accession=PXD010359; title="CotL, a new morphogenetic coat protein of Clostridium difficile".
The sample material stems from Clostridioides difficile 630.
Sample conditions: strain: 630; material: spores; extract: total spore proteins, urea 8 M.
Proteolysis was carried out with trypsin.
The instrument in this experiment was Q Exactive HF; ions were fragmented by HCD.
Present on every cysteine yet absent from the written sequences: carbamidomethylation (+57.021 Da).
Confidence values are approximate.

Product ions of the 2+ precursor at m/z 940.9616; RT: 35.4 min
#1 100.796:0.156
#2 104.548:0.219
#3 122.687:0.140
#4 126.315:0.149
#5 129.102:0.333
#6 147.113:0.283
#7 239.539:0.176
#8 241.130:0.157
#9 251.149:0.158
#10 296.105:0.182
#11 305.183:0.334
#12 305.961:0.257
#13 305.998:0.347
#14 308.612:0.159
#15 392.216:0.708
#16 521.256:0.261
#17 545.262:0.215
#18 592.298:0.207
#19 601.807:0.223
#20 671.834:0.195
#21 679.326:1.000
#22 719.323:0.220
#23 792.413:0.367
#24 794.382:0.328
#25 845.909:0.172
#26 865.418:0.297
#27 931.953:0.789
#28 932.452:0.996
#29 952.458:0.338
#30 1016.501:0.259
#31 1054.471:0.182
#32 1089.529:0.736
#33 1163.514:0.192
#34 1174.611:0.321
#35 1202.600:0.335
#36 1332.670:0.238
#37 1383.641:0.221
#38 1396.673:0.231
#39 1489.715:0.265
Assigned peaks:
| m/z | ion |
|---|---|
| 147.113 | y1 |
| 305.183 | y3 |
| 392.216 | y4 |
| 521.256 | y5 |
| 592.298 | y6 |
| 679.326 | y7 |
| 792.413 | y8 |
| 1016.501 | y10 |
| 794.382 | b6 |
| 865.418 | b7 |
| 952.458 | b8 |
| 1089.529 | b9 |
| 545.262 | b9++ |
| 1202.600 | b10 |
| 601.807 | b10++ |
| 1489.715 | b13 |
| 129.102 | y1-H2O |
| 241.130 | b2-NH3 |
| 671.834 | b12-H2O++ |
| 1174.611 | a10 |
| 931.953 | precursor-H2O++ |
| 932.452 | precursor-NH3++ |
| 251.149 | internal HL |
Hits:
1) TREYMIASHLSAESGTK 0.99
Mass error: -0.6 ppm | Matched intensity: 74% | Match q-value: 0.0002 | Organism: Clostridioides difficile | Measured neutral mass: 1879.909 Da | Order taken from the database: T1-I6, G15-T16